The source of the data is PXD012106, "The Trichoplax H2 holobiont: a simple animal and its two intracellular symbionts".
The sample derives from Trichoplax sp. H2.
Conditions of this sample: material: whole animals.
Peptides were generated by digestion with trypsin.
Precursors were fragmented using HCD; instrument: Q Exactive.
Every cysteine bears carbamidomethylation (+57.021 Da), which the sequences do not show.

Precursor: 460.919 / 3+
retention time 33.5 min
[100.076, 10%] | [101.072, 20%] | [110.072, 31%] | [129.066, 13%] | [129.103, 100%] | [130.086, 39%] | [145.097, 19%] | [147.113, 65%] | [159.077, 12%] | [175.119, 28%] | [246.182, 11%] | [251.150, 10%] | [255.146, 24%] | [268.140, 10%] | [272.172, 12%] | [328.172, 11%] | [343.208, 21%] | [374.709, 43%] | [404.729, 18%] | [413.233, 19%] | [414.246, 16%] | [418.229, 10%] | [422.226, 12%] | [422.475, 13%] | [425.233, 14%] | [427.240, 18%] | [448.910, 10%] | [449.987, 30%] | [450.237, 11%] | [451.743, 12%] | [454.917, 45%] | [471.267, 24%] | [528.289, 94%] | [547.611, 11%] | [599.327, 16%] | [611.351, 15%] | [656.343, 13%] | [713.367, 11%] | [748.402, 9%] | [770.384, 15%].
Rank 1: QRKPTGGGAGGAAPR - 0.99
Mods: none; Chemical formula: C56H97N23O18; Calculated monoisotopic mass: 1379.7382 Da; Matched intensity: 46%; Cleavages seen: 10 of 14; Protein: Protein transport protein Sec61 subunit beta (TRIADDRAFT_35611, B3RRE1); Neutral mass: 1379.735 Da; Order not fixed by the main ion series: Q1-T5
Fragment assignments: a1 at 101.072 | internal GA at 129.066 | internal TG at 159.077 | y1 at 175.119 | y2-NH3 at 255.146 | b2-NH3 at 268.140 | y2 at 272.172 | y3 at 343.208 | y4 at 414.246 | b9-H2O 2+ at 418.229 | b9 2+ at 427.240 | parent-H2O 3+ at 454.917 | y5 at 471.267 | y6 at 528.289 | y7 at 599.327 | b5 at 611.351 | y8 at 656.343 | y9 at 713.367 | y10 at 770.384